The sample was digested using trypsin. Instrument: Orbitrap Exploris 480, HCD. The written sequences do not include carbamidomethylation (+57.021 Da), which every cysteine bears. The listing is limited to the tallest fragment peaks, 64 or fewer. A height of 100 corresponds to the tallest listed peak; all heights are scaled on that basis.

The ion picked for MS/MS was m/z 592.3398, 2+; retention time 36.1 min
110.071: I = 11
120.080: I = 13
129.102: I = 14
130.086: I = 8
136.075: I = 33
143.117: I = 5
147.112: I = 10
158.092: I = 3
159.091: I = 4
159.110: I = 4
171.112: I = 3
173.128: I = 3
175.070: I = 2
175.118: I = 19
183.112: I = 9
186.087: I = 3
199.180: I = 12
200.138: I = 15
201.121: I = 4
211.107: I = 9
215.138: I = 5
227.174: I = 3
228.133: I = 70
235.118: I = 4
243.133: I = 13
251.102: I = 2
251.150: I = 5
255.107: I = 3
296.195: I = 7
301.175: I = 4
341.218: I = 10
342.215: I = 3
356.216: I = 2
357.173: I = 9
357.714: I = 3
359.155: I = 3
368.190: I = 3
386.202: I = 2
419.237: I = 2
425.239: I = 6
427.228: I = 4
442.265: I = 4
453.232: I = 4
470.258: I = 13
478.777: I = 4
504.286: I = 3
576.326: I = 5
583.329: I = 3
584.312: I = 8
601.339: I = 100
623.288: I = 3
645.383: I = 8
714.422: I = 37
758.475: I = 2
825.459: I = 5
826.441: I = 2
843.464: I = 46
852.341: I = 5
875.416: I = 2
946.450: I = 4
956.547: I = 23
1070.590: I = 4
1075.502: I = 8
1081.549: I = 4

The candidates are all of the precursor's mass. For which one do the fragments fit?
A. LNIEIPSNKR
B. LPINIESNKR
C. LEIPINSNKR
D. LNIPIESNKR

LNIEIPSNKR, candidate A. Matching the b and y ions to the spectrum gives 13 for A, 3 for B, 5 for C and 8 for D.

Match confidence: confident
Annotation: y(1)-NH3 = 158.092, y(1) = 175.118, a(2) = 200.138, b(2)-NH3 = 211.107, internal-IE-CO = 215.138, b(2) = 228.133, internal-IE = 243.133, y(5)(2+) = 301.175, b(3) = 341.218, internal-IEI = 356.216, internal-NIE = 357.173, y(6)(2+) = 357.714, internal-PSNK = 427.228, a(4) = 442.265, b(4)-NH3 = 453.232, b(4) = 470.258, y(8)(2+) = 478.777, y(4) = 504.286, precursor-H2O(2+) = 583.329, y(5)-NH3 = 584.312, y(5) = 601.339, y(6) = 714.422, y(7)-H2O = 825.459, y(7)-NH3 = 826.441, y(7) = 843.464, y(8) = 956.547, y(9) = 1070.590